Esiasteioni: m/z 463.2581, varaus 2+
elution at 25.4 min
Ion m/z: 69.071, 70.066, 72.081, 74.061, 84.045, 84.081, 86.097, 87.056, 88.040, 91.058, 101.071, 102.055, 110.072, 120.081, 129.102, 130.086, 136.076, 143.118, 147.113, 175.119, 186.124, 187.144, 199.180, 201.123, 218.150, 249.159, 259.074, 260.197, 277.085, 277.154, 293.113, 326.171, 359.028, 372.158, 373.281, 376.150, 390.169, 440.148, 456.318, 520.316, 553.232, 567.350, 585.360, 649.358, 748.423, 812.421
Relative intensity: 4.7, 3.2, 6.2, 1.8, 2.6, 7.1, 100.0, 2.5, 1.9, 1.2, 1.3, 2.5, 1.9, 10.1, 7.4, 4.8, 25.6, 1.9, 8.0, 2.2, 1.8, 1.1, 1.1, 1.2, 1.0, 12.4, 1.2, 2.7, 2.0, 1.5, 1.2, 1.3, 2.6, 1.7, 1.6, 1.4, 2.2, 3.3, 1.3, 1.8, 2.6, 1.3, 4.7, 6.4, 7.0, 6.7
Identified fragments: imm L/I at 86.097, imm Y at 136.076, a2 at 249.159, y1 at 147.113, y1-H2O at 129.102, imm K-NH3 at 84.081, y6-CH4SO at 748.423, y6 at 812.421, y5 at 649.358, y1-NH3 at 130.086, y5-CH4SO at 585.360, YEM[Oxidation] internal at 440.148, y2 at 260.197, b4 at 553.232, imm E-H2O at 84.045, imm E at 102.055, EM[Oxidation]L internal at 390.169, EM[Oxidation] internal at 277.085, y4 at 520.316, EM[Oxidation]L-H2O internal at 372.158, y3 at 373.281, b2 at 277.154, y4-CH4SO at 456.318, EM[Oxidation]-H2O internal at 259.074, YE internal at 293.113
Top hit: IYEM[Oxidation]LIK
Match probability: 0.99
Next best: -
Modifications: oxidation on M4; Chemical formula: C43H72N8O12S; Share of listed intensity explained: 81%; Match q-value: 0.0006; From protein: Glycine--tRNA ligase (glyQS, A3DF15); Position in protein: 388-394; Taxon: Acetivibrio thermocellus; Measured neutral mass: 924.502 Da; Residues whose order the peaks leave open: none

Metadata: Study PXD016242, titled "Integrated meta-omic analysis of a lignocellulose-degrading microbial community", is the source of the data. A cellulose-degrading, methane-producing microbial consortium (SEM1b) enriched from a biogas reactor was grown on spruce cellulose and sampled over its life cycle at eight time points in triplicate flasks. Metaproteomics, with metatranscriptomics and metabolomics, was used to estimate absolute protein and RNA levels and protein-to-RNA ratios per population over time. Sample details: organism: SEM1b microbial consortium (Ruminiclostridium thermocellum, Coprothermobacter proteolyticus, Methanothermobacter thermautotrophicus and others); material: cells from culture; medium: spruce cellulose medium; time: 23 h. For digestion, trypsin was used. Instrument: Q Exactive; fragmentation: HCD.